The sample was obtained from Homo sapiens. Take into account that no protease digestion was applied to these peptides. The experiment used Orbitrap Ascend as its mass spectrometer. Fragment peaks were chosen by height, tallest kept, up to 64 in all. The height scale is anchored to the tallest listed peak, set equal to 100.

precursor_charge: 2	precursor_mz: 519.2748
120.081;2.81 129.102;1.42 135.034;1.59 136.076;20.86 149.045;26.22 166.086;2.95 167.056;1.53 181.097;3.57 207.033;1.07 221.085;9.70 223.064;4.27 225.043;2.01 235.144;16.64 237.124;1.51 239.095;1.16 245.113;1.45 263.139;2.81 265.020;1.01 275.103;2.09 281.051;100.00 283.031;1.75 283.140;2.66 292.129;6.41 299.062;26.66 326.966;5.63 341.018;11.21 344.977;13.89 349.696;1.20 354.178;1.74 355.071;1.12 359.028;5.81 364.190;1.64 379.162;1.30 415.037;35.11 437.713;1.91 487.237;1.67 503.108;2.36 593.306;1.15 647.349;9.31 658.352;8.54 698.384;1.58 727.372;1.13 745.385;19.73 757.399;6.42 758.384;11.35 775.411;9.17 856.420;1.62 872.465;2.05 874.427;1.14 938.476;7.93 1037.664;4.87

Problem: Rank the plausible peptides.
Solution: VYQKPGQAF (90%)

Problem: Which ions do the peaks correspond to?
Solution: {"immonium Y": 136.076, "a2": 235.144, "y7-NH3": 758.384, "y6": 647.349, "y7": 775.411, "y8": 938.476, "y1": 166.086, "immonium F": 120.081, "b2": 263.139, "int(PGQ)": 283.140, "b8": 872.465, "int(PGQA)": 354.178, "y2": 237.124}

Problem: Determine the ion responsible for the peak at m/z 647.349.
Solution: m/z 647.349 is y6: the last 6 residues (KPGQAF), charge 1+.

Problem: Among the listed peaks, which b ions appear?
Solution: b2 and b8.

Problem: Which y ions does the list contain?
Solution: y1, y2, y6, y7 and y8.